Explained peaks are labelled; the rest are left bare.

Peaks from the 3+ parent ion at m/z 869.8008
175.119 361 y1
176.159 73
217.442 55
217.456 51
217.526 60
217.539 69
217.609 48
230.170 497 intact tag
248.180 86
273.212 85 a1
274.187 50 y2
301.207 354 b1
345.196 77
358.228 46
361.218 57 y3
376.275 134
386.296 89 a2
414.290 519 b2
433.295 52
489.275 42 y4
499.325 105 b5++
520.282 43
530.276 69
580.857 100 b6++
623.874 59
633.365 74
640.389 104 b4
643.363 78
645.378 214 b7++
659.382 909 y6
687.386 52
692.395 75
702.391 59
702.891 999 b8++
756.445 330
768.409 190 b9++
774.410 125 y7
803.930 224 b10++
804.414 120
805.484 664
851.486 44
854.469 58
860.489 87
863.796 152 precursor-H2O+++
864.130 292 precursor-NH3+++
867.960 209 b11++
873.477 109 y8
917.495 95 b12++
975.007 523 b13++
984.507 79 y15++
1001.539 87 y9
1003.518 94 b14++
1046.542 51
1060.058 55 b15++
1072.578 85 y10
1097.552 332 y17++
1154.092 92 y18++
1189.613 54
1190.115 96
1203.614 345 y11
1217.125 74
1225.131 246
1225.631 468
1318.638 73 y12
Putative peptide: (+229.16)-ALPEK(+229.16)YEDMAQVDGLQSVR
Match confidence: 99%
Other possibilities: none in contention
PTMs: a TMT 6/10/11-plex tag on the N-terminus and a TMT 6/10/11-plex tag on K5; Intensity explained: 68%; Residues whose order the peaks leave open: P3-E4

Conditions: Taxonomy: Oceanidesulfovibrio marinus. The sample: run type: fraction series; strain: CS1; material: cells. Protease for the digest: trypsin. Spectra were recorded on Q Exactive Plus using HCD fragmentation.